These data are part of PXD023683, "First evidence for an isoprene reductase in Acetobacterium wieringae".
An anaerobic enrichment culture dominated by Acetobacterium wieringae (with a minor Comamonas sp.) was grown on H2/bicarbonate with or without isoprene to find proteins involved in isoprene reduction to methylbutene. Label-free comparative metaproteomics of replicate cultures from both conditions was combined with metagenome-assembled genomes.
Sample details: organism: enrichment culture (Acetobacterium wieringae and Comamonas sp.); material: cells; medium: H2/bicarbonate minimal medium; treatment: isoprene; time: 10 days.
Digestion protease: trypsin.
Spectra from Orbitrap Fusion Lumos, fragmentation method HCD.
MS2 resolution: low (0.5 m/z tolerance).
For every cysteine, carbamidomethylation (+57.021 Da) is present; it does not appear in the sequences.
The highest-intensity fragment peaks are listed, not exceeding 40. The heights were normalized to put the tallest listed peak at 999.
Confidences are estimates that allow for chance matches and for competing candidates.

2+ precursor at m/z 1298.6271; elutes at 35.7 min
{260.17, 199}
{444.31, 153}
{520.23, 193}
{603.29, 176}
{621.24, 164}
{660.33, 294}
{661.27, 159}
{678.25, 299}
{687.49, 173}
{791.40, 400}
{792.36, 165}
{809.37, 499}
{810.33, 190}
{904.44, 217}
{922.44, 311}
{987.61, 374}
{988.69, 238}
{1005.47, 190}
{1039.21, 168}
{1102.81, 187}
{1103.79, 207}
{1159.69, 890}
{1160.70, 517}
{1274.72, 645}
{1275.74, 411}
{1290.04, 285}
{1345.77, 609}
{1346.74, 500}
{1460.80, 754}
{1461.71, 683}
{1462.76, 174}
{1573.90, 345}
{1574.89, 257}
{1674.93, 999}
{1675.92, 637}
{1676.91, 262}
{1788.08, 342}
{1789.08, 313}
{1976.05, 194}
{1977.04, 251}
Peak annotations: y2 +IK 260.17 | y4 +AI 444.31 | y6 +NE 687.49 | y9 +ATK 987.61 | y10 +D 1102.81 | y11 +G 1159.69 | y12 +N(+0.98) 1274.72 | y13 +A 1345.77 | y14 +D 1460.80 | y15 +I 1573.90 | y16 +T 1674.93 | y17 +I 1788.08 | y19 +GM 1976.05 | y20++ +T 1039.21 | b5 520.23 | b6 +T 621.24 | b7 +G 678.25 | b8 +M 809.37 | b9 +I 922.44 | b6-H2O 603.29 | b7-H2O 660.33 | b8-H2O 791.40 | b9-H2O 904.44 | b10-H2O 1005.47 | b7-H2O isotope 661.27 | b8-H2O isotope 792.36 | b8 isotope 810.33 | y11 isotope 1160.70 | y12 isotope 1275.74 | y13 isotope 1346.74 | y14 isotope 1461.71 | y15 isotope 1574.89 | y16 isotope 1675.92 | y17 isotope 1789.08 | y19 isotope 1977.04
Top candidate: DFEGATGMITIDAN(+0.98)GDATKNEAIIK, probability 0.90
Mods: deamidation on N14; Chemical formula: C110H178N28O42S; Calculated mass: 2595.2374 Da; Explained intensity: 92%; Bonds covered: 15 of 24; Stretches of unproven order: D1-A5, A17-K19, N20-E21, A22-I23, I24-K25